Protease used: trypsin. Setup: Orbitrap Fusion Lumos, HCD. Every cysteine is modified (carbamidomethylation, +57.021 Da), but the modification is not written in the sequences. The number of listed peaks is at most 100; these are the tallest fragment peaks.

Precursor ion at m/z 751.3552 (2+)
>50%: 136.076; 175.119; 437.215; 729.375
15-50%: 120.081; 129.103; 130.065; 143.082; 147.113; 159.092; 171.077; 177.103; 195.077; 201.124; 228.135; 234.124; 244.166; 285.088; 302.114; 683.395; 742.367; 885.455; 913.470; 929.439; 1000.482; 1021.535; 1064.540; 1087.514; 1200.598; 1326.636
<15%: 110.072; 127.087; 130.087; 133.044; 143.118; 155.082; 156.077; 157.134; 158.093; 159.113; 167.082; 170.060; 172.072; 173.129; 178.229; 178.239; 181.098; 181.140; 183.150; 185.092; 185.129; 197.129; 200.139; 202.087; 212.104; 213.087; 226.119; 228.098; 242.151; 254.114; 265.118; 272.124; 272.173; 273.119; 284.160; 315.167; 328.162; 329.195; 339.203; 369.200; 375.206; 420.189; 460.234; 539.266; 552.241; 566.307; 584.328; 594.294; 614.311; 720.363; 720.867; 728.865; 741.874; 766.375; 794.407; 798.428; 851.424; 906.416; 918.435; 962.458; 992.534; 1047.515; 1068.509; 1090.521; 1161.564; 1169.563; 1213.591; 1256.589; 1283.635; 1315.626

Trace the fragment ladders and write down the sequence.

The precursor at m/z 751.3552 with charge 2+ has a neutral mass of 1500.696 Da.

y series, read from the C-terminus, starting from water plus a proton (19.018):
y1 181.140: +162.122 = R(+6.02)
y? 584.328: +403.188 = a gap of unknown composition
y? 683.395: +99.067 = V
y? 798.428: +115.033 = D
y? 885.455: +87.027 = S
y? 1000.482: +115.027 = D
y? 1087.514: +87.032 = S
y? 1200.598: +113.084 = L/I
y? 1315.626: +115.028 = D
Whole peptide (MH+) minus the last y ion: 186.08 = W

Combined: WDLSDSDV[gap 403.188]R(+6). These steps give only the mass of each gap. Mass does not tell L from I, so L stands for either.

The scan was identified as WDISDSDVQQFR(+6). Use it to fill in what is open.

403.188: QQF, 403.186 by calculation
The whole peptide comes to 1500.694 Da, against 1500.696 measured.

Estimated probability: 0.99
Peak identities:
120.081: imm(F)
159.092: imm(W)
181.140: y1
302.114: b2
584.328: y4
683.395: y5
798.428: y6
885.455: y7
1000.482: y8
1087.514: y9
1200.598: y10
1315.626: y11